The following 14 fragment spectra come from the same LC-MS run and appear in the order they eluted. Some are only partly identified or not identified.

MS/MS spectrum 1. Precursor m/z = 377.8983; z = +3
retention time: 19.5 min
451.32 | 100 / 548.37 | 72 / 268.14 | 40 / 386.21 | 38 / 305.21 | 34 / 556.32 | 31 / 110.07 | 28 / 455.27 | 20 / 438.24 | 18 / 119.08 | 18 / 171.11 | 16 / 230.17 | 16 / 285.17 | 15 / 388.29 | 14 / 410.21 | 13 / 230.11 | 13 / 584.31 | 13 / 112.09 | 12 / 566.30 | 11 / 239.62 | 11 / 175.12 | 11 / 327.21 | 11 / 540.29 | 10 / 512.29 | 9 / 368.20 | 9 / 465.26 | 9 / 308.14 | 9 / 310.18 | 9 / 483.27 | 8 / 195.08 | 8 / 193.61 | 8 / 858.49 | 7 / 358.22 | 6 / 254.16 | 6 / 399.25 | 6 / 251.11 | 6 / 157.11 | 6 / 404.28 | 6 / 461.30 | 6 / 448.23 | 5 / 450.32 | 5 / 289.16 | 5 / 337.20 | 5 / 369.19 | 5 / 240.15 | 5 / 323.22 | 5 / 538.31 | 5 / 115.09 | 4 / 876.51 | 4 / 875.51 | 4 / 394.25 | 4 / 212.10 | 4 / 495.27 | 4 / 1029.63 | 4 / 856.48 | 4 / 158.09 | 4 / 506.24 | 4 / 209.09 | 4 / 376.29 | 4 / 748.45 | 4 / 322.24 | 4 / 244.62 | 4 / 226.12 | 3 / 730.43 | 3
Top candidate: TQRPTPK(tmtpro), 0.95
Mass error: -0.2 ppm
Intensity explained: 50%
Fragment annotation: 112.09 is imm(R-NH3), 193.61 is b3²⁺, 212.10 is b2-H2O, 230.11 is b2, 305.21 is tag ion, 358.22 is a3, 368.20 is b3-H2O, 369.19 is b3-NH3, 386.21 is b3, 451.32 is y1, 455.27 is a4, 465.26 is b4-H2O, 483.27 is b4, 548.37 is y2, 556.32 is a5, 566.30 is b5-H2O, 584.31 is b5

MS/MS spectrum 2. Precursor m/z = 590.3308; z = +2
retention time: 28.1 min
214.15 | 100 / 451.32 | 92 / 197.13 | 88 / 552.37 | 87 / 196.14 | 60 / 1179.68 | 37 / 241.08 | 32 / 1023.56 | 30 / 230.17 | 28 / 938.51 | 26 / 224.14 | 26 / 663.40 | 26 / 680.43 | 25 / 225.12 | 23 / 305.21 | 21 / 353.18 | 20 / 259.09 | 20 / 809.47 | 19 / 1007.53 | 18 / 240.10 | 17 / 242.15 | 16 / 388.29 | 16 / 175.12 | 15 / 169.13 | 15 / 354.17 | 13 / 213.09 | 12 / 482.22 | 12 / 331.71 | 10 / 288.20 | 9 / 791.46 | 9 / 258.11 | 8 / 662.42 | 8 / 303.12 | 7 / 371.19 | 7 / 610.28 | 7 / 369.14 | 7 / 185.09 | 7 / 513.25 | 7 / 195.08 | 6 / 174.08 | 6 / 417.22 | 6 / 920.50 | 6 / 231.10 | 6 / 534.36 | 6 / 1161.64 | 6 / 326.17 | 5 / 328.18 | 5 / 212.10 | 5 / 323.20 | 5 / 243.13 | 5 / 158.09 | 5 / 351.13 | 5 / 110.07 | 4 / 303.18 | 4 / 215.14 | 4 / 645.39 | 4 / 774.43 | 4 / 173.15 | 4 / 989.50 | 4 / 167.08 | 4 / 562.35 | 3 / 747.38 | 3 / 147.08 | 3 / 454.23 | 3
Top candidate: QIEEQTK(tmtpro), 0.98
Mass error: +0.2 ppm
Intensity explained: 58%
Fragment annotation: 214.15 is a2, 215.14 is internal-IE-CO, 224.14 is b2-H2O, 225.12 is b2-NH3, 231.10 is internal-EE-CO, 240.10 is internal-EQ-H2O, 241.08 is internal-EE-H2O, 242.15 is b2, 243.13 is internal-IE, 258.11 is internal-EQ, 259.09 is internal-EE, 305.21 is tag ion, 353.18 is b3-H2O, 354.17 is b3-NH3, 371.19 is b3, 451.32 is y1, 482.22 is b4-H2O, 534.36 is y2-H2O, 552.37 is y2, 610.28 is b5-H2O, 662.42 is y3-H2O, 663.40 is y3-NH3, 680.43 is y3, 791.46 is y4-H2O, 809.47 is y4, 920.50 is y5-H2O, 938.51 is y5

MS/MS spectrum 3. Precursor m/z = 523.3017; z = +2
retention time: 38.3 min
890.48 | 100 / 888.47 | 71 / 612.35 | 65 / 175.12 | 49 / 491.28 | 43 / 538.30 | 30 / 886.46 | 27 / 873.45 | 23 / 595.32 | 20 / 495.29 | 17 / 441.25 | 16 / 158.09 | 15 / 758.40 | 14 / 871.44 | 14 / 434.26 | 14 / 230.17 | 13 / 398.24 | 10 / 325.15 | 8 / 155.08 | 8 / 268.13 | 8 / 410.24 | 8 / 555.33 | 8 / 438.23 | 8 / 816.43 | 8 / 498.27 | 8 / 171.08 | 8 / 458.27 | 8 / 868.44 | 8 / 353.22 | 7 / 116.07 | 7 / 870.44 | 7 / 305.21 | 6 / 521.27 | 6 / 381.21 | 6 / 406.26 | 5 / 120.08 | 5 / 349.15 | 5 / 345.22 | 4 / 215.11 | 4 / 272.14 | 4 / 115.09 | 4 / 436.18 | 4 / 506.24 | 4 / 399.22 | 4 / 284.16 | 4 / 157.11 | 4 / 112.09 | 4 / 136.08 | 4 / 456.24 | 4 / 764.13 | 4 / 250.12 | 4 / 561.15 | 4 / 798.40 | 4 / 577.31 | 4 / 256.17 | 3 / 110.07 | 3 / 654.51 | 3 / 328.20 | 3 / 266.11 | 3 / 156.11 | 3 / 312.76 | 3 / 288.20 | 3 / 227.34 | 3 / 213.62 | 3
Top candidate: (tmtpro)-EGPP(ox)GLR, 0.75; or other, 0.25
Fragment annotation: 112.09 is imm(R-NH3), 157.11 is y1-H2O, 158.09 is y1-NH3, 175.12 is y1, 268.13 is internal-GPP(ox), 284.16 is internal-P(ox)GL, 288.20 is y2, 305.21 is tag ion, 325.15 is internal-GPP(ox)G, 328.20 is y3-NH3, 345.22 is y3, 381.21 is internal-PP(ox)GL, 406.26 is a1, 434.26 is b1, 441.25 is y4-NH3, 458.27 is y4, 491.28 is b2, 538.30 is y5-NH3, 555.33 is y5, 595.32 is y6-NH3, 612.35 is y6, 758.40 is b5

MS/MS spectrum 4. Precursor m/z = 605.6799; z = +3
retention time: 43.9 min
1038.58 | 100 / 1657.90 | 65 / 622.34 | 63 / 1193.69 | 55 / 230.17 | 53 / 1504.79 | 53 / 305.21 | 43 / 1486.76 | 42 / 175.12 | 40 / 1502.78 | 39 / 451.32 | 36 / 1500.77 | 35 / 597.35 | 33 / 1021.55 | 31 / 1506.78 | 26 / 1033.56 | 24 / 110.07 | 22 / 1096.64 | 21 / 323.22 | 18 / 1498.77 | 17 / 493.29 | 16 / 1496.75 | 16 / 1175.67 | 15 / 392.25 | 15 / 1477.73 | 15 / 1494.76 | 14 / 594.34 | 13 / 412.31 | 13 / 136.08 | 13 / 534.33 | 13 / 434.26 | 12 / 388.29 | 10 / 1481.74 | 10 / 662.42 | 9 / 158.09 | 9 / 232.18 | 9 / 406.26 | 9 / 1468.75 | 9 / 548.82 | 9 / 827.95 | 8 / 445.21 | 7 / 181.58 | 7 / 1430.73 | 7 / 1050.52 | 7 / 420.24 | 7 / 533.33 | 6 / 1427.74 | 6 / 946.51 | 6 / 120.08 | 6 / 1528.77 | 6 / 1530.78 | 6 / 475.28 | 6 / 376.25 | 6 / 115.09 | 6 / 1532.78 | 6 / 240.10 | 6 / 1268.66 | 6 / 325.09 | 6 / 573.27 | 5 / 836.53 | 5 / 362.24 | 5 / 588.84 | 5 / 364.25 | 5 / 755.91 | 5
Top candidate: unassigned

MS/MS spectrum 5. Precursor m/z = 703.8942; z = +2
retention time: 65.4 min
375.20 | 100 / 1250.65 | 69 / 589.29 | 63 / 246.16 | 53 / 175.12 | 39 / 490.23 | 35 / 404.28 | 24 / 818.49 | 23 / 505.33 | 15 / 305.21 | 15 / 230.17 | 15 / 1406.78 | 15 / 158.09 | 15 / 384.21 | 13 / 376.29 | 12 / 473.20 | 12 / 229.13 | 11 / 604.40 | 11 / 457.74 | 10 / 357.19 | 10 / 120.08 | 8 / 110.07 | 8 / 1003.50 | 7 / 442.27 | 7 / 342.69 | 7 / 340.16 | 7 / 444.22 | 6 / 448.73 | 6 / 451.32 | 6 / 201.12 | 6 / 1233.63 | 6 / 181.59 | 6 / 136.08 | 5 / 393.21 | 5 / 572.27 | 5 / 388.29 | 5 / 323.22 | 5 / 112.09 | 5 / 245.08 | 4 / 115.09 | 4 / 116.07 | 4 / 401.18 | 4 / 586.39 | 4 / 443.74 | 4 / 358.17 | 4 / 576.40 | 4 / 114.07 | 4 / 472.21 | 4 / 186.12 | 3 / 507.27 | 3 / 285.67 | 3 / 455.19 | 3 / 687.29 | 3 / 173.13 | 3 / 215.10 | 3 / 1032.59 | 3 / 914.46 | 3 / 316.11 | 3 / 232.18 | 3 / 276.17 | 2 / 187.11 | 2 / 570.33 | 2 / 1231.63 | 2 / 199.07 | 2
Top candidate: (tmtpro)-VTVVDVN(deam)EAR, 0.99
Mass error: +0.1 ppm
Intensity explained: 68%
Fragment annotation: 112.09 is imm(R-NH3), 158.09 is y1-NH3, 173.13 is internal-TV-CO, 175.12 is y1, 187.11 is internal-VD-CO, 201.12 is internal-TV, 215.10 is internal-VD, 229.13 is y2-NH3, 245.08 is internal-N(deam)E, 246.16 is y2, 305.21 is tag ion, 316.11 is internal-N(deam)EA, 357.19 is y3-H2O, 358.17 is y3-NH3, 375.20 is y3, 376.29 is a1, 404.28 is b1, 472.21 is y4-H2O, 473.20 is y4-NH3, 490.23 is y4, 505.33 is b2, 572.27 is y5-NH3, 576.40 is a3, 586.39 is b3-H2O, 589.29 is y5, 604.40 is b3, 687.29 is y6-NH3, 818.49 is b5, 1003.50 is y9, 1032.59 is b7, 1406.78 is precursor

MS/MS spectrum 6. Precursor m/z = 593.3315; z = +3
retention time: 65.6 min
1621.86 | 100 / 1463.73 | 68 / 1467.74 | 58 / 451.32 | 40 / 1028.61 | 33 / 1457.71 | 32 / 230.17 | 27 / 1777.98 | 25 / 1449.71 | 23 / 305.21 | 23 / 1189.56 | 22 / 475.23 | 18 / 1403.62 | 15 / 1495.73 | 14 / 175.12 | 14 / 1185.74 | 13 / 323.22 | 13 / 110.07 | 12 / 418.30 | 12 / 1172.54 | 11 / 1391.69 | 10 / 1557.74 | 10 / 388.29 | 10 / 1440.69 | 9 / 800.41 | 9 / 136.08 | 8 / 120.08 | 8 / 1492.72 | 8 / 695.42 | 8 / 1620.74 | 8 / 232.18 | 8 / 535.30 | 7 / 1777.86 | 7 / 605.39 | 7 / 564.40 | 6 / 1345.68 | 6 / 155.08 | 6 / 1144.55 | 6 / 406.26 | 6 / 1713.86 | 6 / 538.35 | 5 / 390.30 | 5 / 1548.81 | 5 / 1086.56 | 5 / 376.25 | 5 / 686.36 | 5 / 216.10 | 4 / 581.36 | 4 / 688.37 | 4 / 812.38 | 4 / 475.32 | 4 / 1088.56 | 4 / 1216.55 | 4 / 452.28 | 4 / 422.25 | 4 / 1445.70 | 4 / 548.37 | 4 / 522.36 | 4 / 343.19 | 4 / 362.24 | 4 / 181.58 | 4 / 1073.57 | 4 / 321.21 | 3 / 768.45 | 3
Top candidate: (tmtpro)-TEAVTEIQEK(tmtpro) + a sodium ion in place of a proton (+21.982 Da) (site open), 0.35; or other, 0.65
Fragment annotation: 305.21 is tag ion, 406.26 is b1, 422.25 is y4²⁺, 451.32 is y1, 535.30 is b2, 1073.57 is y6, 1777.98 is precursor

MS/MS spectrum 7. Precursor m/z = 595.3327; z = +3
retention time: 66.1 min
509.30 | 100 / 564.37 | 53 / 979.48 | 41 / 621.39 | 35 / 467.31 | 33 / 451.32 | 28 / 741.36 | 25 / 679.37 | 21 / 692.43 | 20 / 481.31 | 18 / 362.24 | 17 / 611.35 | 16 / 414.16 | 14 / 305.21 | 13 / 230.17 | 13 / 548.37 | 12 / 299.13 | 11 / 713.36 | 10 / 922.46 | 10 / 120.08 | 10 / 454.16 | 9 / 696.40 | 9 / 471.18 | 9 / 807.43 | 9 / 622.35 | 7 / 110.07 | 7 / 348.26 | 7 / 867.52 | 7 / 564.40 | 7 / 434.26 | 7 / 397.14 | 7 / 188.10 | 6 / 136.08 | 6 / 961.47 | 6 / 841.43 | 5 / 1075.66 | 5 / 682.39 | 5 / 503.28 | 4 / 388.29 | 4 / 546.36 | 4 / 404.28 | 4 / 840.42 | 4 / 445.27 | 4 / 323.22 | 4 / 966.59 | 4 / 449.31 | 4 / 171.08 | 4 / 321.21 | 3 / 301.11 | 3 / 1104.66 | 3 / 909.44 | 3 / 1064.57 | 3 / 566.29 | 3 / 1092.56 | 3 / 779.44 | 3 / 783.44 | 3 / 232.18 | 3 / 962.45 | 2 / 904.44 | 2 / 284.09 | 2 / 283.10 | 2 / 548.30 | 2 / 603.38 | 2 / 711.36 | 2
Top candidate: (tmtpro)-GFP(ox)GQDGLAGP(ox)K(tmtpro), 0.75; or other, 0.25
Fragment annotation: 120.08 is imm(F), 171.08 is internal-P(ox)G, 299.13 is internal-P(ox)GQ, 301.11 is internal-GQD, 305.21 is tag ion, 362.24 is b1, 414.16 is internal-P(ox)GQD, 451.32 is y1, 471.18 is internal-P(ox)GQDG, 481.31 is a2, 509.30 is b2, 546.36 is y2-H2O, 564.37 is y2, 603.38 is y3-H2O, 621.39 is y3, 622.35 is b3, 679.37 is b4, 692.43 is y4, 779.44 is a5, 807.43 is b5, 904.44 is b6-H2O, 922.46 is b6, 961.47 is b7-H2O, 962.45 is b7-NH3, 979.48 is b7, 1064.57 is a8, 1092.56 is b8

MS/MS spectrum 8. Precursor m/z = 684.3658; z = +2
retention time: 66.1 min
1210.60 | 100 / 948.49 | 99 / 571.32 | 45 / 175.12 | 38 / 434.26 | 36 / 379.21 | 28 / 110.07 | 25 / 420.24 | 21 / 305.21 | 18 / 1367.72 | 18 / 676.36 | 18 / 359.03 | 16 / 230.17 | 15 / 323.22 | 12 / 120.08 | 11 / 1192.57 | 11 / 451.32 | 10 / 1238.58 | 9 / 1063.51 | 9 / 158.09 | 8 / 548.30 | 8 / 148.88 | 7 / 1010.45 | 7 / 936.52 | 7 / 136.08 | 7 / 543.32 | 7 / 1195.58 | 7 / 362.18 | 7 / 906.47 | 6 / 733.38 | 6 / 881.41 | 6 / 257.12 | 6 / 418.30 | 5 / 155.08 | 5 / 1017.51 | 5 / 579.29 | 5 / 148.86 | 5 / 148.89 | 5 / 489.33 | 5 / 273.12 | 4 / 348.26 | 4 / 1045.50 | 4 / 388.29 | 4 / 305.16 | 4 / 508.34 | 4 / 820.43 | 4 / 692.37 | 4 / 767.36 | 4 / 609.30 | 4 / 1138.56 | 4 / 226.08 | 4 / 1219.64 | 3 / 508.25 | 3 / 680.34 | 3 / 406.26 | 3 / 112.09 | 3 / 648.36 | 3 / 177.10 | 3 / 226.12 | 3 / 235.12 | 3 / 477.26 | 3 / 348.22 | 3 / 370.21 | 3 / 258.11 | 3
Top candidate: (tmtpro)-N(deam)GAQIAEGFR, 0.99
Mass error: +0.3 ppm
Intensity explained: 42%
Fragment annotation: 112.09 is imm(R-NH3), 120.08 is imm(F), 158.09 is y1-NH3, 175.12 is y1, 257.12 is internal-GAQ, 258.11 is internal-AEG, 305.16 is y2-NH3, 305.21 is tag ion, 362.18 is y3-NH3, 370.21 is internal-GAQI, 379.21 is y3, 420.24 is b1, 477.26 is b2, 508.25 is y4, 548.30 is b3, 579.29 is y5, 648.36 is a4, 676.36 is b4, 692.37 is y6, 820.43 is y7, 948.49 is y9, 1367.72 is precursor

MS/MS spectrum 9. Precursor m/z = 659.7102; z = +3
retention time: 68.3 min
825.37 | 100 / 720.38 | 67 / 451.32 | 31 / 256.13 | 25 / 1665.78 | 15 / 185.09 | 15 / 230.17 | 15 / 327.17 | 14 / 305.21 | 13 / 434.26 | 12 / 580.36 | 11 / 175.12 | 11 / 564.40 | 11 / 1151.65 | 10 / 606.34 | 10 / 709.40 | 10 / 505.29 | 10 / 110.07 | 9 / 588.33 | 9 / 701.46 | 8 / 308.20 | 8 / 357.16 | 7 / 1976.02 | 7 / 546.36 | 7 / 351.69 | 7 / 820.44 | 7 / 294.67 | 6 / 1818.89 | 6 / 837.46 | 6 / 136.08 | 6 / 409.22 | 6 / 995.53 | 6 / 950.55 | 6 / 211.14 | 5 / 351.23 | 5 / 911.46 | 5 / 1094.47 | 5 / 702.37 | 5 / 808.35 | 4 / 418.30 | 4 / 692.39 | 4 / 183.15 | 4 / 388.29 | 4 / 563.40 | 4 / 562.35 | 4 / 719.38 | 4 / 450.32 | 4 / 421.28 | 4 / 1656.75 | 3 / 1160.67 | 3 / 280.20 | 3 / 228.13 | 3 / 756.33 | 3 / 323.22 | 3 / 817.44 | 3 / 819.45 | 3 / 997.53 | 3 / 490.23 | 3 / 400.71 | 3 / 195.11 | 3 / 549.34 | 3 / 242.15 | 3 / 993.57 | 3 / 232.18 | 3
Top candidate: (tmtpro)-EATNPPIIQEEK(tmtpro), 0.99
Mass error: +0.6 ppm
Intensity explained: 38%
Fragment annotation: 305.21 is tag ion, 308.20 is internal-PPI, 421.28 is internal-PPII, 434.26 is b1, 451.32 is y1, 505.29 is b2, 549.34 is internal-PPIIQ, 562.35 is y2-H2O, 580.36 is y2, 588.33 is b3-H2O, 606.34 is b3, 692.39 is a4, 702.37 is b4-H2O, 709.40 is y3, 720.38 is b4, 817.44 is b5, 819.45 is y4-H2O, 820.44 is y4-NH3, 837.46 is y4, 950.55 is y5, 1160.67 is y7

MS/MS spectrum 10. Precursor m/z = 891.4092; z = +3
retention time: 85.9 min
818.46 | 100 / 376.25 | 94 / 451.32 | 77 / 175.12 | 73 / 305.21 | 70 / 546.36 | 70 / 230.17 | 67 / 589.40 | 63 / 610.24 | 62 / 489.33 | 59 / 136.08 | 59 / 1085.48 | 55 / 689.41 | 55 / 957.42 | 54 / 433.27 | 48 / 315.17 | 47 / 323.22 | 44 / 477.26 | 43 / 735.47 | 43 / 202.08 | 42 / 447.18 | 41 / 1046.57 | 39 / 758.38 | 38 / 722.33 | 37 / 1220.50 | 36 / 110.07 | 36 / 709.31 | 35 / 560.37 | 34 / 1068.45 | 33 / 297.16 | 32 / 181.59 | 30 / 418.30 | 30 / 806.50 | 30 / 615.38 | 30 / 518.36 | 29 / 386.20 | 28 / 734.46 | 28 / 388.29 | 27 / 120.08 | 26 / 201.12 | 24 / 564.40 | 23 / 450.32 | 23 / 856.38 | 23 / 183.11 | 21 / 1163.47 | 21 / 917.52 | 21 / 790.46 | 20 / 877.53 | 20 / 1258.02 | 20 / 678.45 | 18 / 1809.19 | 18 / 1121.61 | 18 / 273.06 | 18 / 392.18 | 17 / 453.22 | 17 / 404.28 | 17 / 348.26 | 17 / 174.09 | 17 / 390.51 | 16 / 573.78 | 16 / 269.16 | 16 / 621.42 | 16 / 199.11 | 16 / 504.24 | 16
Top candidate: (tmtpro)-ALAEEVEVQDGPNDDGEM(ox)FMR, 0.70; or (tmtpro)-ALAEEVEVQDGP(ox)NDDGEMFMR, 0.15; or (tmtpro)-ALAEEVEVQDGPNDDGEMFM(ox)R, 0.05
The fragments leave the site open.
Fragment annotation for the leading candidate: 120.08 is imm(F), 175.12 is y1, 305.21 is tag ion, 348.26 is a1, 376.25 is b1, 453.22 is y3, 489.33 is b2, 560.37 is b3, 689.41 is b4, 722.33 is y6-CH4SO, 790.46 is a5, 818.46 is b5, 917.52 is b6, 1046.57 is b7, 1163.47 is y10-CH4SO, 1220.50 is y11-CH4SO

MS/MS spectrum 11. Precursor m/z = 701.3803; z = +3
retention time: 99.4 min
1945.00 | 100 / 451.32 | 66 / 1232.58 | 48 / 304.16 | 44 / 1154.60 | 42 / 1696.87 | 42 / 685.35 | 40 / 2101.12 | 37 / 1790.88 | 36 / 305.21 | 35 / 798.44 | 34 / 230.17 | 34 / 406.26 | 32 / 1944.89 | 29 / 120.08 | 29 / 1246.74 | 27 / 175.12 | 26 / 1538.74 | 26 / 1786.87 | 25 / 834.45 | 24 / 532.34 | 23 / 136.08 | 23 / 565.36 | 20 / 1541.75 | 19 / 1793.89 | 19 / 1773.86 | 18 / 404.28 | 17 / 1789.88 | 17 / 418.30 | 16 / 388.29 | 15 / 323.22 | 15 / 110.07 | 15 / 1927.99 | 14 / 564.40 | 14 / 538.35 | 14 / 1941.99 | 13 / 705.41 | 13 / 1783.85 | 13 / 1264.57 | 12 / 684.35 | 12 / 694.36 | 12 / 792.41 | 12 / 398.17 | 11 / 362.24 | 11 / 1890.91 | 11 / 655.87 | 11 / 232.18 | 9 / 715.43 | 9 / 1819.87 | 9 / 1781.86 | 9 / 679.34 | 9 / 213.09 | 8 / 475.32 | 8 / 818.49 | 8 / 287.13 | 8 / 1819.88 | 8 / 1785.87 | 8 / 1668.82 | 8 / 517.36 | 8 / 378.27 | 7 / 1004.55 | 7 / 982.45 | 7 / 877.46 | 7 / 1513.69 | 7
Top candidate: none found

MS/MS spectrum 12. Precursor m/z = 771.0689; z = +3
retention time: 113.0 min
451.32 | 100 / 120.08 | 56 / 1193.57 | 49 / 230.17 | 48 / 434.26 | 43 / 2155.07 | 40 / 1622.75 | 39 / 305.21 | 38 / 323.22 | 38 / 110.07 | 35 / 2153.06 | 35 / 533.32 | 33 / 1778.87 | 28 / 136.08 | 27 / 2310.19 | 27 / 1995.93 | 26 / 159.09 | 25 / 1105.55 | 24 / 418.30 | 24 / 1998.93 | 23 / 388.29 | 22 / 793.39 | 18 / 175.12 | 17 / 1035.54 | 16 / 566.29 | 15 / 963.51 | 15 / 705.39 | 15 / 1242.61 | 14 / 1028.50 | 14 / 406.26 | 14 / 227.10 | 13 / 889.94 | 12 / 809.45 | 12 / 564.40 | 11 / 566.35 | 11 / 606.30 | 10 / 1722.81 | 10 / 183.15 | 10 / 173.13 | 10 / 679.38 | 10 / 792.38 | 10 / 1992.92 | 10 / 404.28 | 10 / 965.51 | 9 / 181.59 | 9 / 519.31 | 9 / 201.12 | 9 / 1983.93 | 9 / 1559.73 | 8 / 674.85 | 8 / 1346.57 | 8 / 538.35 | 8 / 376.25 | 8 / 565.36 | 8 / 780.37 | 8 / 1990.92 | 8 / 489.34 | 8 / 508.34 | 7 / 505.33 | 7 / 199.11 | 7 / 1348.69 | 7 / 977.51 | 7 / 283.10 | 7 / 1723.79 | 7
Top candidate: (tmtpro)-EVPFADLSNMEIGMK(tmtpro) and a sodium ion in place of a proton (+21.982 Da), position not fixed by the fragments, 0.25; or other, 0.75
Fragment annotation: 120.08 is imm(F), 305.21 is tag ion, 406.26 is a1, 434.26 is b1, 451.32 is y1, 505.33 is a2, 533.32 is b2, 674.85 is y9²⁺, 889.94 is y13²⁺, 963.51 is b6, 1348.69 is y9, 1559.73 is b11, 1778.87 is y13

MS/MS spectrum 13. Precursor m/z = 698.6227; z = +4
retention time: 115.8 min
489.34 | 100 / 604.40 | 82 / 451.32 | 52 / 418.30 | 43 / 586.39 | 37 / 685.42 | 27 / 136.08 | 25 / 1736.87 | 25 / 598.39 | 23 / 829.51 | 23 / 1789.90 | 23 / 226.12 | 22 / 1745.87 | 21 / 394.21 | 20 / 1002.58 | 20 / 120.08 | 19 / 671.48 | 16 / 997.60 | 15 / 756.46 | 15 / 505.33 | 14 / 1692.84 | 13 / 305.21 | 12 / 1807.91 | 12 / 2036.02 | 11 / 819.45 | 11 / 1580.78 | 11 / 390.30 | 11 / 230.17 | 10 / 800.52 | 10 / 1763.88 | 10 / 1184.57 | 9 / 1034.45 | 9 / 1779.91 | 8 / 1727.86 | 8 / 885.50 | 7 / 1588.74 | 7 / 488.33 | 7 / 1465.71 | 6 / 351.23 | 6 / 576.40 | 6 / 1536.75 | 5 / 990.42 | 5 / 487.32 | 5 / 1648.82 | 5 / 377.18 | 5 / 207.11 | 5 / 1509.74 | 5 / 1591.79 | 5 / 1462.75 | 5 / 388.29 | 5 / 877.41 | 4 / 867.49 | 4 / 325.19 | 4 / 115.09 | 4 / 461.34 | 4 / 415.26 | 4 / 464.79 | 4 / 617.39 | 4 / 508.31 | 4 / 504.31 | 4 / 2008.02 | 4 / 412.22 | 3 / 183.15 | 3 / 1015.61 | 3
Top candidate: (tmtpro)-LAPITSDPTEAAAVGAVEASFK(tmtpro), carrying a calcium ion in place of two protons (+37.947 Da) at an undetermined site, 0.90
Fragment annotation: 120.08 is imm(F), 305.21 is tag ion, 390.30 is a1, 418.30 is b1, 451.32 is y1, 461.34 is a2, 489.34 is b2, 586.39 is b3, 598.39 is y2, 685.42 is y3, 756.46 is y4, 800.52 is b5, 867.49 is y5-H2O, 885.50 is y5, 1002.58 is b7, 1509.74 is b12, 1580.78 is b13, 1591.79 is y13, 1692.84 is y14, 1736.87 is b15, 1779.91 is a16, 1789.90 is y15, 1807.91 is b16, 2008.02 is a18, 2036.02 is b18

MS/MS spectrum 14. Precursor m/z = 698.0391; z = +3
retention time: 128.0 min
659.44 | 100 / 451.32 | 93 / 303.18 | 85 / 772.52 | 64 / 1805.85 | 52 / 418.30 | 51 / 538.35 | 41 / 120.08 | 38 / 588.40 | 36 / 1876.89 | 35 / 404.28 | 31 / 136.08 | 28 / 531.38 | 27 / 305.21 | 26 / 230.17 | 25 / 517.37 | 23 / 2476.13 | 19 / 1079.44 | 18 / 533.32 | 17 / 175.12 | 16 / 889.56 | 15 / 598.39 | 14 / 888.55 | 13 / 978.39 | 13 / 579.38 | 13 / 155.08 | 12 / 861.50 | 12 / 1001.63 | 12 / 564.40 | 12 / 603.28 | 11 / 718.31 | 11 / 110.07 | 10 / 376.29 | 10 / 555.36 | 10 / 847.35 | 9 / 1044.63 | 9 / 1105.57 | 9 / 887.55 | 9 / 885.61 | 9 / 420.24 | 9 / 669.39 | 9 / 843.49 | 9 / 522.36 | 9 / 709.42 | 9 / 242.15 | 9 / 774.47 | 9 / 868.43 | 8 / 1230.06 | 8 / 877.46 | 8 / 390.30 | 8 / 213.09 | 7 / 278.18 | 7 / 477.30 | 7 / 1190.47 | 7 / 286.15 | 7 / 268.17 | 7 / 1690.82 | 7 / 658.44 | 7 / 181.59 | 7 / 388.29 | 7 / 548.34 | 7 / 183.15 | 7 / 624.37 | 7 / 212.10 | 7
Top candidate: (tmtpro)-VIAALLQTMEDQGN(deam)QR, 0.98
Mass error: -0.0 ppm
Intensity explained: 39%
Fragment annotation: 175.12 is y1, 286.15 is y2-NH3, 303.18 is y2, 305.21 is tag ion, 376.29 is a1, 404.28 is b1, 517.37 is b2, 588.40 is b3, 603.28 is y5, 659.44 is b4, 718.31 is y6, 772.52 is b5, 847.35 is y7, 885.61 is b6, 978.39 is y8, 1079.44 is y9, 1190.47 is y10-NH3

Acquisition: The analysed material came from Mus musculus. Conditions of this sample: material: chondrocytes; extract: total protein (unenriched); fraction: 06. Enzyme: trypsin. The instrument was Orbitrap Fusion Lumos.